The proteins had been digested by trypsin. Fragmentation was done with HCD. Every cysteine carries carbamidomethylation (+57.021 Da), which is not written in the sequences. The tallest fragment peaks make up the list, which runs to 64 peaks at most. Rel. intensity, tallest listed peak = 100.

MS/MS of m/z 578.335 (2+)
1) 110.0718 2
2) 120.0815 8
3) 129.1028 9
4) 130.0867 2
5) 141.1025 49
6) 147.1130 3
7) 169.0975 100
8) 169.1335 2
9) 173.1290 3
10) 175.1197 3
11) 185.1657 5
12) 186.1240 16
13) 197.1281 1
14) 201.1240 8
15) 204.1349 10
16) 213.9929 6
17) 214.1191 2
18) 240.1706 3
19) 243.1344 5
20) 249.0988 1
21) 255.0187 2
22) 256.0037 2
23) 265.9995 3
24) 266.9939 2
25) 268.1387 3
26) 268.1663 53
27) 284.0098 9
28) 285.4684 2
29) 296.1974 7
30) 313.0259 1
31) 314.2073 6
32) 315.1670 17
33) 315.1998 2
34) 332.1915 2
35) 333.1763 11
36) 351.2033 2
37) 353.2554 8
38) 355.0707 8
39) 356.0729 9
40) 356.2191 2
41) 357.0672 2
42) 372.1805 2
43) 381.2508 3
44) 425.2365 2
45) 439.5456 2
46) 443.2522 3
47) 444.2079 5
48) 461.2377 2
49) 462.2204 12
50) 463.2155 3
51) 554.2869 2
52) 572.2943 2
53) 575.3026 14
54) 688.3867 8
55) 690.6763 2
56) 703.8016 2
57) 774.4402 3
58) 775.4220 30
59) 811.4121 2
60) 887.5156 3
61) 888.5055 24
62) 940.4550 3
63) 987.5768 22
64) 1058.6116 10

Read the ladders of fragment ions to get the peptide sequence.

The neutral mass of the precursor (m/z 578.335, 2+) is 1154.655 Da.

Beginning at water plus a proton (19.018), read the y ions from the C-terminus:
y1 147.1130: +128.0952 = K
y2 204.1349: +57.0219 = G
y3 333.1763: +129.0414 = tentatively E
y4 462.2204: +129.0441 = E
y5 575.3026: +113.0822 = L/I
y6 688.3867: +113.0841 = L/I
y7 775.4220: +87.0353 = S
y8 888.5055: +113.0835 = L/I
y9 987.5768: +99.0713 = V
y10 1058.6116: +71.0348 = A
What remains between the final y ion and the whole peptide (MH+)? 97.05 = P

The b ions, taken from the N-terminus, build up from a proton (1.007):
b2 169.0975: +168.0902 = a mass that would fit A + P
b3 268.1663: +99.0688 = V
b4 381.2508: +113.0845 = L/I

Sequence with mass gaps: PAVLSLLE[gap 129.0414]GK. I and L are not distinguished.

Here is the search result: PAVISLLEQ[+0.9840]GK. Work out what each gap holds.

Q[+0.9840] accounts for the 129.0414 gap (calc. 129.043).
Its calculated mass is 1154.655 Da, and the precursor gives 1154.655.

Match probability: 0.99
Fragment annotation:
m/z 129.1028: y1-H2O
m/z 130.0867: y1-NH3
m/z 141.1025: a2
m/z 147.1130: y1
m/z 169.0975: b2
m/z 173.1290: internal IS-CO
m/z 186.1240: y2-H2O
m/z 201.1240: internal IS
m/z 204.1349: y2
m/z 240.1706: a3
m/z 243.1344: internal LE
m/z 268.1663: b3
m/z 296.1974: internal ISL-H2O
m/z 314.2073: internal ISL
m/z 315.1670: y3-H2O
m/z 333.1763: y3
m/z 353.2554: a4
m/z 356.2191: internal LLE
m/z 372.1805: internal LEQ[+0.9840]
m/z 381.2508: b4
m/z 443.2522: internal SLLE
m/z 444.2079: y4-H2O
m/z 462.2204: y4
m/z 575.3026: y5
m/z 688.3867: y6
m/z 775.4220: y7
m/z 888.5055: y8
m/z 987.5768: y9
m/z 1058.6116: y10